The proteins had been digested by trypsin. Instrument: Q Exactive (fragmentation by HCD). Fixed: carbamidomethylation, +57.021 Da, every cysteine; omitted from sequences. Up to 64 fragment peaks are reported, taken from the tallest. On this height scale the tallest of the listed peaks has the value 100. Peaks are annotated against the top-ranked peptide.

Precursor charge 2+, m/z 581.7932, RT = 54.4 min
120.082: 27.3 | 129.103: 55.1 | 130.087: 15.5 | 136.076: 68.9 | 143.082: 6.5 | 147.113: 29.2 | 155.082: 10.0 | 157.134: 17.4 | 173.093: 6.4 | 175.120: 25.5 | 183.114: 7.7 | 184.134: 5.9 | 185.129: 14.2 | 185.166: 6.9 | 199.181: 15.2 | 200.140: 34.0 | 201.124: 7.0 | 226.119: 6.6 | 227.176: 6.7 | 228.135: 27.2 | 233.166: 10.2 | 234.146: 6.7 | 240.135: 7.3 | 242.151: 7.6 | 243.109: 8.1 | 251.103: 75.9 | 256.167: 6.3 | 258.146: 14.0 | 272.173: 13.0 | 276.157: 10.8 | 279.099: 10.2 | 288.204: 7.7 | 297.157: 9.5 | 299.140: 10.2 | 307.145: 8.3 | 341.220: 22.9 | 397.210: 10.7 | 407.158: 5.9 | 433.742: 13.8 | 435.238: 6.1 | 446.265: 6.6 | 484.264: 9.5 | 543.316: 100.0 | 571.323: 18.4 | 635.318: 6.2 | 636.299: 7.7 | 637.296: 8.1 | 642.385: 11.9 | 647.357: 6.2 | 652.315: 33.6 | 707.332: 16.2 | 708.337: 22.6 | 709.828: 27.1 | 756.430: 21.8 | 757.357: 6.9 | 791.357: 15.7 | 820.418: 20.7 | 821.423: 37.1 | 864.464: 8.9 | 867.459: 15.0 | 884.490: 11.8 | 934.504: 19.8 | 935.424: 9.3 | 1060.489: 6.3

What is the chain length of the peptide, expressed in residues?
10 residues in total.

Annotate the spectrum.
- 129.103: y1-H2O
- 130.087: y1-NH3
- 136.076: Imm-Y
- 147.113: y1
- 251.103: a2
- 258.146: y2-H2O
- 276.157: y2
- 279.099: b2
- 397.210: int PGIE
- 407.158: b3
- 433.742: y8-H2O^2+
- 446.265: y4
- 543.316: y5
- 642.385: y6
- 756.430: y7
- 867.459: y8-NH3
- 884.490: y8

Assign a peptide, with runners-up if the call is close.
- DYQNVPGIEK	0.99

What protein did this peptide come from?
Small ribosomal subunit protein uS15m (MRPS15, P82914), residues 75 to 84.

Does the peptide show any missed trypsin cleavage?
No site was missed.